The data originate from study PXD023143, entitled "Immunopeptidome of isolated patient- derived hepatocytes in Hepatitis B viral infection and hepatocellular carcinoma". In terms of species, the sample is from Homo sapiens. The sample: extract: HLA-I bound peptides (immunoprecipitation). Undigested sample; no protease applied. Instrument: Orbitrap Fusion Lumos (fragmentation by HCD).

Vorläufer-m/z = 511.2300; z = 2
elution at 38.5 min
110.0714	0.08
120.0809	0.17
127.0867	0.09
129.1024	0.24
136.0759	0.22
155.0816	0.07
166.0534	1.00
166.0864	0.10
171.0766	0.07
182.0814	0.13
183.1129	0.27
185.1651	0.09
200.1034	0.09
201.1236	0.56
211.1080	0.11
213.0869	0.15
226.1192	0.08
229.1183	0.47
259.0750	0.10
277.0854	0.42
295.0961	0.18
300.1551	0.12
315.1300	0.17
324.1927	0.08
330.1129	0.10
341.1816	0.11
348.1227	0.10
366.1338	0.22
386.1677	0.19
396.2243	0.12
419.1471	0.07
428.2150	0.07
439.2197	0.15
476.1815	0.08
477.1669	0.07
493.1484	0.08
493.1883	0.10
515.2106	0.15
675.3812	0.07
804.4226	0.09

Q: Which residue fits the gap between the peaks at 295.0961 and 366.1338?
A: With a residue mass of 71.0371, alanine (A) matches the gap of 71.0377.

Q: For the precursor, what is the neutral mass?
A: Neutral mass = 2 × (m/z − 1.00728) = 1020.445 Da.

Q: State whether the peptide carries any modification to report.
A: Yes, oxidation on M9.

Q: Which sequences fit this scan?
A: EVIDAQAEM[Oxidation], 0.99

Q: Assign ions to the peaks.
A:
166.0534  y(1)
200.1034  internal AQ
201.1236  a(2)
211.1080  b(2)-18
229.1183  b(2)
277.0854  y(2)-18
295.0961  y(2)
300.1551  internal IDA
315.1300  internal DAQ
324.1927  b(3)-18
348.1227  y(3)-18
366.1338  y(3)
386.1677  internal DAQA
428.2150  internal IDAQ
439.2197  b(4)-18
476.1815  y(4)-18
477.1669  y(4)-17

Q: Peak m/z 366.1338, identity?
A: Assignment for m/z 366.1338: y(3), i.e. the last 3 residues (AEM), charge 1+.

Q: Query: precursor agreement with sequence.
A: Theoretical m/z 511.2290; mass error +2.0 ppm.

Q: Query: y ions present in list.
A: y1, y2 and y3.